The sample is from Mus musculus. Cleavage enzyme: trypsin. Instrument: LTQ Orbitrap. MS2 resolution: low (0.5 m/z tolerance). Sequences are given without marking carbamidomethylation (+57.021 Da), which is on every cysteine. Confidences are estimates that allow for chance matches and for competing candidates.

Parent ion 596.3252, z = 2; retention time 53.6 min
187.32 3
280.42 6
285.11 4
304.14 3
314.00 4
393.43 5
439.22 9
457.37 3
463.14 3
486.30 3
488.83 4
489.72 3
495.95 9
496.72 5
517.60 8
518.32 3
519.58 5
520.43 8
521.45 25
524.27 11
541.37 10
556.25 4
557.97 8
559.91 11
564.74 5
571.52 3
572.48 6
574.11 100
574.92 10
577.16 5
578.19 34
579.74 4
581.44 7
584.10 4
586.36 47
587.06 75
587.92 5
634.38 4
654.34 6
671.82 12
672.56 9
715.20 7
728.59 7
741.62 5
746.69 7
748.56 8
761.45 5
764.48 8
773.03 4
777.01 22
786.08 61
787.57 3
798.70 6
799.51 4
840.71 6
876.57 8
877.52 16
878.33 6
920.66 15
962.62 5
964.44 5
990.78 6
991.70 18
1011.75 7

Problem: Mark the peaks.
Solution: 280.42 y2 | 393.43 y3 | 521.45 y5 | 541.37 b6-NH3 | 587.06 precursor-H2O++ | 654.34 b7-NH3 | 748.56 y7 | 799.51 b9 | 920.66 y9 | 991.70 y10 | 1011.75 b11

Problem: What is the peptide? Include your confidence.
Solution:
1. AEAGDNLGALVR[Label:13C(6)] 99%

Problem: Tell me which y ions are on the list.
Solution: y2, y3, y5, y7, y9 and y10.

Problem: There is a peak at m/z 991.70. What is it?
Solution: At m/z 991.70: y10, corresponding to the last 10 residues (AGDNLGALVR), charge 1+.